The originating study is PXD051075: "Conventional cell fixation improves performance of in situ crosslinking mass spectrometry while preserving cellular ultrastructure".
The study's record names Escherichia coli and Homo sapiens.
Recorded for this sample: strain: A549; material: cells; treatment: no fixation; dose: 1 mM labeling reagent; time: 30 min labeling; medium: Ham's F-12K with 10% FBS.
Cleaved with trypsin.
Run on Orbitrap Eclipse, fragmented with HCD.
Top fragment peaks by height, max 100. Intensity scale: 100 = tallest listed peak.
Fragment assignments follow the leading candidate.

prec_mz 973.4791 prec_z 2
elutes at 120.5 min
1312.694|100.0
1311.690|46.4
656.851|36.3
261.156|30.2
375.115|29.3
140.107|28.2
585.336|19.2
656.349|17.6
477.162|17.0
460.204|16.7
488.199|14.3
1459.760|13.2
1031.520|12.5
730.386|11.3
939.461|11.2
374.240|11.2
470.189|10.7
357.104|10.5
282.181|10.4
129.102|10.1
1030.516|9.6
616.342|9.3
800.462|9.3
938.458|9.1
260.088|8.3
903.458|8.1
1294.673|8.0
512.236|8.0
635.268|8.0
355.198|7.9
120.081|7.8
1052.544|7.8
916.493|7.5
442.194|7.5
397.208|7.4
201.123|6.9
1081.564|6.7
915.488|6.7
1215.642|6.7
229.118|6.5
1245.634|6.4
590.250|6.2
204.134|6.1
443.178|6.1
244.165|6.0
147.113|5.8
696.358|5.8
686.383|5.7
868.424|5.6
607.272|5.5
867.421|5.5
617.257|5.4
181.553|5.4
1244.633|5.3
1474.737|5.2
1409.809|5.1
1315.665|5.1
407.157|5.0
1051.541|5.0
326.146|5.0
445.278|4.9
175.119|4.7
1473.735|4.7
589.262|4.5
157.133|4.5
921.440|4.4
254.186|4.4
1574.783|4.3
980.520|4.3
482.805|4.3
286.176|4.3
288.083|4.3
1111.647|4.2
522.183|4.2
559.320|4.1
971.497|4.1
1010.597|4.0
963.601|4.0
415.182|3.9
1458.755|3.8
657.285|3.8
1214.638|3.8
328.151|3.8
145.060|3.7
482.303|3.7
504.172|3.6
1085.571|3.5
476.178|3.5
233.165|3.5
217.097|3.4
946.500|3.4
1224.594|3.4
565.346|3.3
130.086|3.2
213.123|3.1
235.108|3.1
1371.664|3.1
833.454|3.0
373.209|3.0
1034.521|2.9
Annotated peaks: {"y1 +K": 147.113, "y2 +G": 204.134, "y3 +G": 261.156, "y4 +I": 374.240, "y5 +A": 445.278, "y6 +N": 559.320, "y7 +G": 616.342, "y8 +K(+56.03)": 800.462, "y9 +D": 915.488, "y10 +D": 1030.516, "y11 +K(+56.03)": 1214.638, "y12 +P": 1311.690, "y12++": 656.349, "y13 +F": 1458.755, "b2 +SG": 145.060, "b3 +D": 260.088, "b4 +D": 375.115, "b5 +L": 488.199, "b6 +F": 635.268, "y1-H2O": 129.102, "y1-NH3": 130.086, "y12-NH3": 1294.673, "b4-H2O": 357.104, "b5-H2O": 470.189, "b6-H2O": 617.257, "a5": 460.204, "a6": 607.272, "GDD internal": 288.083, "PK(+56.03)D internal": 397.208, "K(+56.03)DD internal": 415.182, "PK(+56.03)DD internal": 512.236, "PK(+56.03)DDK(+56.03) internal": 696.358, "imm(F)": 120.081, "y9 isotope": 916.493}
First choice: SGDDLFPK(+56.03)DDK(+56.03)GNAIGGK
Certainty: 0.90
Modifications: propionylation on K8 and propionylation on K11
Monoisotopic mass: 1944.9429 Da
Precursor mass error: +0.4 ppm
Matched intensity: 40%
Bonds covered: 16 of 17
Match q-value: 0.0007
Source protein: Aldo-keto reductase family 1 member B10 (AKR1B10, O60218)
Location: 118-135
Residues whose order the peaks leave open: S1-G2